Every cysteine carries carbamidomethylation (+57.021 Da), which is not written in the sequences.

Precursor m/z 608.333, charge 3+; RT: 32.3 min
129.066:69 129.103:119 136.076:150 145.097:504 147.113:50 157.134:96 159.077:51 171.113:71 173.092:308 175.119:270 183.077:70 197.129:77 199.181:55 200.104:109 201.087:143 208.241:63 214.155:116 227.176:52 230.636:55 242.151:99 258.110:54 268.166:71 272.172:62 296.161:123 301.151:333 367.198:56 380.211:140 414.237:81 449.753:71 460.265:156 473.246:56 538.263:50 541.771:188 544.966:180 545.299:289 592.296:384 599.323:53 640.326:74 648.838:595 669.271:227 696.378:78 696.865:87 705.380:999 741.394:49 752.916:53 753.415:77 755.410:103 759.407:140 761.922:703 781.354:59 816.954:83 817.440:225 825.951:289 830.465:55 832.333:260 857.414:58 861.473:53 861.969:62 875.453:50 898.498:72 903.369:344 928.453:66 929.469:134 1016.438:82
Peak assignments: 175.119 -> y1 +R, 460.265 -> y3 +RE, 230.636 -> y3^2, 759.407 -> y6 +LAD, 380.211 -> y6^2, 473.246 -> y8^2 +AD, 541.771 -> y9^2 +H, 592.296 -> y10^2 +T, 648.838 -> y11^2 +L, 705.380 -> y12^2 +L, 761.922 -> y13^2 +I, 825.951 -> y14^2 +Q, 861.473 -> y15^2 +A, 173.092 -> b2 +TA, 301.151 -> b3 +Q, 414.237 -> b4 +I, 857.414 -> y7-NH3, 928.453 -> y8-NH3, 640.326 -> y11-NH3^2, 696.378 -> y12-H2O^2, 696.865 -> y12-NH3^2, 752.916 -> y13-H2O^2, 753.415 -> y13-NH3^2, 816.954 -> y14-H2O^2, 817.440 -> y14-NH3^2, 145.097 -> a2, 199.181 -> int(IL-CO), 200.104 -> int(AQ), 214.155 -> int(QI-CO), 227.176 -> int(IL), 242.151 -> int(QI), 861.969 -> y15^2 M+1
Proposed sequence: TAQILLTHADLADRER
P(correct): 99%
Modifications: none
Calculated mass: 1821.9697 Da
Matched intensity: 66%
Bonds covered: 11 of 15
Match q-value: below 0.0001
Neutral mass: 1821.977 Da

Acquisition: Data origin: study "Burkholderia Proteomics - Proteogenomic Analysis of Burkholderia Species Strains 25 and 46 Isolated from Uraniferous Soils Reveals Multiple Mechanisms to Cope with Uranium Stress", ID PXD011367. Sample origin: Burkholderia sp. H5.7(2011). Conditions of this sample: strain: SRS-46; genome: SAMN08567954; material: cells; treatment: untreated (no uranium); dose: 0 µM uranium; time: 1 day; medium: 4 M medium with 0.04% yeast extract. Digest: trypsin. Data acquired on Q Exactive.